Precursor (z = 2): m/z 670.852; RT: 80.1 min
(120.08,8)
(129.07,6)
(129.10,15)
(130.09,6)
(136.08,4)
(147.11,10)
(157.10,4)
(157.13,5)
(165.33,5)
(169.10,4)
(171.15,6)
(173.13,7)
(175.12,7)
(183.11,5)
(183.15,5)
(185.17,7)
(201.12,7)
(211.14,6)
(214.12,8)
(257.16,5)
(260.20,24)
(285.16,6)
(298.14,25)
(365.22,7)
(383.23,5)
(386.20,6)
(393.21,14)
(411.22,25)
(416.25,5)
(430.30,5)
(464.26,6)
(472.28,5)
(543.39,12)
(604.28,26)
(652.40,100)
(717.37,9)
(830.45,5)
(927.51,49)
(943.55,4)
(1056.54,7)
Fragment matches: {"y(1)": 175.12, "y(4)": 604.28, "y(5)": 717.37, "y(6)": 830.45, "y(7)": 927.51, "y(7)^2": 464.26, "y(8)": 1056.54, "b(2)": 157.10, "b(3)": 214.12, "b(4)": 285.16, "a(2)": 129.10, "a(4)": 257.16, "int. AEP": 298.14, "int. AEPL": 411.22}
Putative peptide: GVGAEPLLPW(+31.99)NR - 85%
PTMs: dioxidation on W10; Explained intensity: 41%; Organism: Homo sapiens; Observed mass: 1339.689 Da

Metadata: The sample material stems from Homo sapiens. The study examines the role of APOL2 in liver fibrosis and how a natural small molecule acting on APOL2-mediated ER stress relieves fibrosis. Immunoprecipitation-mass spectrometry with an anti-APOL2 antibody, against an IgG control, was used to find APOL2 interaction partners in TGF-β1-stimulated LX-2 hepatic stellate cells. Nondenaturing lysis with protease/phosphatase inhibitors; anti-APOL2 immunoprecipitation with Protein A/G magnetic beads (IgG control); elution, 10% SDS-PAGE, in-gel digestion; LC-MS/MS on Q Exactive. Experimental condition: strain: LX-2; material: cell lysate; treatment: TGF-β1. Digestion enzyme: trypsin. Data were collected with HCD fragmentation on Q Exactive.